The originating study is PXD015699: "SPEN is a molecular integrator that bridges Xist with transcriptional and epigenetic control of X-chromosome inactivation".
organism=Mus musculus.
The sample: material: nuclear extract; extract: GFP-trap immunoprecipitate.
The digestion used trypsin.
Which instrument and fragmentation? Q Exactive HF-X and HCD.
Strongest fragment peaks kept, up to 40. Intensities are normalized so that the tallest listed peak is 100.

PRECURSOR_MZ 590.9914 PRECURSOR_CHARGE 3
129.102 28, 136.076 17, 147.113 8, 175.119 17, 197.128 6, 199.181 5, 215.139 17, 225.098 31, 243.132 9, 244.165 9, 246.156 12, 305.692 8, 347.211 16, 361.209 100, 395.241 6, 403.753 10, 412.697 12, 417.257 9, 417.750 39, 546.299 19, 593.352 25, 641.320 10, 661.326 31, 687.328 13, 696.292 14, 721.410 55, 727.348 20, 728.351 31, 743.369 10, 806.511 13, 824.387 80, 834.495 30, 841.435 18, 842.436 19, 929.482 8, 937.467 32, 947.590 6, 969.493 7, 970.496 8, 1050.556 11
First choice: HRSIVQIIYDENRK
Reliability: 50%
Competing matches: HRSLVQIIYDENRK [50%]
I/L variants: identical fragment masses.
Marked peaks, assuming the first:
129.102 y1-18
136.076 immonium Y
147.113 y1
361.209 b6^2+
412.697 y6^2+
417.257 y3
417.750 b7^2+
546.299 y4
593.352 b5
661.326 y5
721.410 b6
824.387 y6
834.495 b7
937.467 y7
1050.556 y8